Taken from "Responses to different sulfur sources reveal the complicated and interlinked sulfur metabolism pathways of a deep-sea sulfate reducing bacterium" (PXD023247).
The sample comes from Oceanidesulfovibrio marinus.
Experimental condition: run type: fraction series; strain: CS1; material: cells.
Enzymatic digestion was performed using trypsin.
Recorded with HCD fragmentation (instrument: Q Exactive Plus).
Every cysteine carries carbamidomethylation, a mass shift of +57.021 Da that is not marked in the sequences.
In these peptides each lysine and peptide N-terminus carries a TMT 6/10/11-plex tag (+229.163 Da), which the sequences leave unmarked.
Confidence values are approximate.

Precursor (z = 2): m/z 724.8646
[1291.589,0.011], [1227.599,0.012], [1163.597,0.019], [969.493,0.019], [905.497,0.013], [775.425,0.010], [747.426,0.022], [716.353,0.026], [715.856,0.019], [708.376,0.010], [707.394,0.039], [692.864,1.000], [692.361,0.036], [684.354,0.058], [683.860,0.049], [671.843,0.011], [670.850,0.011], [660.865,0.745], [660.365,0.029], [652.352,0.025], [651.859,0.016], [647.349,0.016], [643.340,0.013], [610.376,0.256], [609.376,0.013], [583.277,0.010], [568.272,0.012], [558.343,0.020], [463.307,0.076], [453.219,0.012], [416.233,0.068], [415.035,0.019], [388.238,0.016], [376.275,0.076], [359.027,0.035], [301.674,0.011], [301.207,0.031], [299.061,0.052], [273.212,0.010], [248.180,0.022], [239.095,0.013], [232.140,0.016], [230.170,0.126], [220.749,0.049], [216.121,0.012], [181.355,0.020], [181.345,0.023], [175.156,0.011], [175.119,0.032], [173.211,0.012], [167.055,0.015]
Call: ADM[Oxidation]IVM[Oxidation]GTHGR
Conf.: 90%
Also possible: none close
Calculated mass: 1447.7115 Da
Precursor mass error: +2.2 ppm
Cleavages seen: 5 of 10
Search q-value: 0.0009
From protein: Universal stress protein (DQK91_14600, A0A6P1ZEU8)
Position in protein: 107-117
Protein's organism: Oceanidesulfovibrio marinus
Annotation: 175.119: y1 | 232.140: y2 | 301.207: b1 | 416.233: b2 | 775.425: b5 | 453.219: y4-17 | 969.493: y9-64 | 273.212: a1 | 388.238: a2 | 747.426: a5 | 692.864: p-64^2+ | 715.856: p-18^2+ | 716.353: p-17^2+ | 230.170: intact tag